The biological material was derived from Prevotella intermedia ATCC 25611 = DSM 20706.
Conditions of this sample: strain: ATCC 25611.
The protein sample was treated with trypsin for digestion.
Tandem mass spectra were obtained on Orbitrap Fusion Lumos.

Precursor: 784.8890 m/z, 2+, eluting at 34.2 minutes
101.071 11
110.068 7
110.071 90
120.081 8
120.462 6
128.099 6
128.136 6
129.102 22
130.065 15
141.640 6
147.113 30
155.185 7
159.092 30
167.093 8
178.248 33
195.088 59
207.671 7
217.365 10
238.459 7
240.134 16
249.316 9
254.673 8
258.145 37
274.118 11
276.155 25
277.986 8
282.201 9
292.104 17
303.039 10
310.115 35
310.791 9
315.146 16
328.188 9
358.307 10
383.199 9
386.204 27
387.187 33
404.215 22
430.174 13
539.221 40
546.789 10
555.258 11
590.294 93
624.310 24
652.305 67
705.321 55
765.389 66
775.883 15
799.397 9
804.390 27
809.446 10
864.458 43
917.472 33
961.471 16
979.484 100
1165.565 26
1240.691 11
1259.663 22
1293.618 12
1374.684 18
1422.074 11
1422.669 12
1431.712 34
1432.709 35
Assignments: {"147.113": "y1", "276.155": "y2", "404.215": "y3", "590.294": "y4", "705.321": "y5", "804.390": "y6", "917.472": "y7", "1259.663": "y10", "1374.684": "y11", "1431.712": "y12", "195.088": "b2", "310.115": "b3", "539.221": "b5", "652.305": "b6", "765.389": "b7", "383.199": "b7++", "864.458": "b8", "979.484": "b9", "1165.565": "b10", "1293.618": "b11", "1422.669": "b12", "129.102": "y1-H2O", "258.145": "y2-H2O", "386.204": "y3-H2O", "387.187": "y3-NH3", "292.104": "b3-H2O", "961.471": "b9-H2O", "167.093": "a2", "624.310": "a6", "775.883": "precursor-H2O++", "315.146": "int. WQ", "328.188": "int. LVD", "430.174": "int. DWQ", "101.071": "imm. Q", "110.071": "imm. H", "159.092": "imm. W", "1432.709": "y12 13C"}
Candidate peptides:
* HGDTQLLVDWQEK (99%)
Formula: C69H105N19O23
Mass error: +0.2 ppm
Backbone bonds with an ion: 11 of 12
Order not fixed by the main ion series: T4-Q5